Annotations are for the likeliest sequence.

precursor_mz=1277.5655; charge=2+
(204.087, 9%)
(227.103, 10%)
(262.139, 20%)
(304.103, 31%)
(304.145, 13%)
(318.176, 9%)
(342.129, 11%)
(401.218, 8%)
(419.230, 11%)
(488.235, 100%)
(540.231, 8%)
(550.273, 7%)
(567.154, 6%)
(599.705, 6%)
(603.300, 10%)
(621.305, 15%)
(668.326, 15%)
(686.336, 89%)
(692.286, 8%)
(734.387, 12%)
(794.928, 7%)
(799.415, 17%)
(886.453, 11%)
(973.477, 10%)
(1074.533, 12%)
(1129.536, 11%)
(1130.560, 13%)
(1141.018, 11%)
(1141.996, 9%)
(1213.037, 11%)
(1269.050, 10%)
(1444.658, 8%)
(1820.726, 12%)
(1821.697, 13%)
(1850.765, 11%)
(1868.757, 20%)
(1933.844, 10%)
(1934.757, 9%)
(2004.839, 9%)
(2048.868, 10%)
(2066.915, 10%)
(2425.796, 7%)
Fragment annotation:
- 488.235: y4
- 686.336: y6
- 262.139: y2
- 799.415: y7
- 668.326: y6-H2O
- 621.305: b6
- 1820.726: y14
- 1074.533: y10
- 734.387: b7
- 1850.765: b15-H2O
- 419.230: b4
- 342.129: int. PED
- 886.453: y8
- 1269.050: precursor-NH3^2
- 2048.868: b17-H2O
- 2066.915: b17
- 973.477: y9
- 1933.844: y15
- 603.300: b6-H2O
- 227.103: int. PE
- 2004.839: y16
- 318.176: b3
- 540.231: int. PTPED
- 401.218: b4-H2O
- 550.273: b5
Peptide candidates:
1. GFITMALNSC[Glutathione]HTSSLPTPEDK | 85%
Monoisotopic mass: 2553.1186 Da | Precursor mass error: -0.8 ppm | Intensity explained: 70% | Bonds covered: 12 of 20 | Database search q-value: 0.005 | Observed mass: 2553.116 Da | Residues the ladder does not order: G1-I3, N8-H11, P16-T17, P18-E19, D20-K21

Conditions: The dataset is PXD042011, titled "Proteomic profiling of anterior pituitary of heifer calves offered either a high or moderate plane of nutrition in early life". The sample under study is from Bos taurus. Sample details: material: anterior pituitary; treatment: high plane of nutrition; time: 21 weeks of age. Cleavage enzyme: trypsin. Acquired on Q Exactive HF with HCD.